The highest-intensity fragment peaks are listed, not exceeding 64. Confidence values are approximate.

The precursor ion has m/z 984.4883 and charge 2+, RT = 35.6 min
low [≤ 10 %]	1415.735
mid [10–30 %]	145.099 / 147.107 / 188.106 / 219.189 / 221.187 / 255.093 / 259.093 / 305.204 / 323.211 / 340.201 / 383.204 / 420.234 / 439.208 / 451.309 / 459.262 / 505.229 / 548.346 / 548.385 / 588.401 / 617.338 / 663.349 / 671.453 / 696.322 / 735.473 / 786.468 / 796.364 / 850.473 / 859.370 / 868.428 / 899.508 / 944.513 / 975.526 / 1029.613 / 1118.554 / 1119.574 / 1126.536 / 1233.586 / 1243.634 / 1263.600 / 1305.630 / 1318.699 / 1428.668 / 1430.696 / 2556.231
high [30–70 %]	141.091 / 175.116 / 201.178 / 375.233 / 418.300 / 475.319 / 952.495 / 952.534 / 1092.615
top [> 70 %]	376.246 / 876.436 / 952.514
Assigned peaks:
175.12  y1
375.23  y3
876.44  y8
1118.55  y10
1233.59  y11
376.25  b1
475.32  b2
588.40  b3
850.47  b5
786.47  b5-CH4SO
952.51  precursor-CH4SO++
Call: (itraq8)-AVLM(ox)DLEPGTMDSIR
Match probability: 50%
Alternatives: (itraq8)-AVLM(ox)DLEPGTMDSLR 50%
Neutral mass: 1966.962 Da

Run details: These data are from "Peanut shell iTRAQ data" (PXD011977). Source species: Arachis hypogaea. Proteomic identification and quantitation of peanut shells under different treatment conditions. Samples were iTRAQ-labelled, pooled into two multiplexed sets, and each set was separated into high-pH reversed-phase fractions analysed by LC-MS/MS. Conditions of this sample: run type: fraction series; material: shell; extract: high-pH reversed-phase peptide fraction; itraq channels: mixed treatment conditions. Peptides were generated by digestion with trypsin. Data acquired on TripleTOF 5600.